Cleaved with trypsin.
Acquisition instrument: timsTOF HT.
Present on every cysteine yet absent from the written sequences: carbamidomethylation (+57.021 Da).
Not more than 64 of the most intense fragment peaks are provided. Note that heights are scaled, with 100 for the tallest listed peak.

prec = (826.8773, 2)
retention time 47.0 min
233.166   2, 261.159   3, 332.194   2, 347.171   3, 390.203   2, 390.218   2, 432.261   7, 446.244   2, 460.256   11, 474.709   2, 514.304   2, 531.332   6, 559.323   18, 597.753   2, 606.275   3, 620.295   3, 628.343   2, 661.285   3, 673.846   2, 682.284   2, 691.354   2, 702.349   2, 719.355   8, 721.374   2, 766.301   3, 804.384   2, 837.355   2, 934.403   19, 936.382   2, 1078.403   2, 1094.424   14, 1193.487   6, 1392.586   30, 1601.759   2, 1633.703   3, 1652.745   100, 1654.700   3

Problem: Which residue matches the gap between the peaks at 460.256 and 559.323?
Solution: For a gap of 99.067, the match is valine (V), with residue mass 99.068.

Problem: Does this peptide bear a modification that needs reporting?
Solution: No, none.

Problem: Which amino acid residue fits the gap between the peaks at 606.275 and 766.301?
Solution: Gap 160.026: cysteine (C) with carbamidomethylation, residue mass 160.031.

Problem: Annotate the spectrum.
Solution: 390.20 (y3); 606.28 (y5); 766.30 (y6); 837.36 (y7); 934.40 (y8); 1094.42 (y9); 1193.49 (y10); 661.29 (y12^2); 1392.59 (y13); 261.16 (b2); 332.19 (b3); 460.26 (b5); 559.32 (b6); 719.36 (b7); 233.17 (a2); 432.26 (a5); 531.33 (a6); 1652.75 (p)

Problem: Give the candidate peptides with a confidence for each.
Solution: FIAGAVCPACSEQDK
Chance of being right: 0.99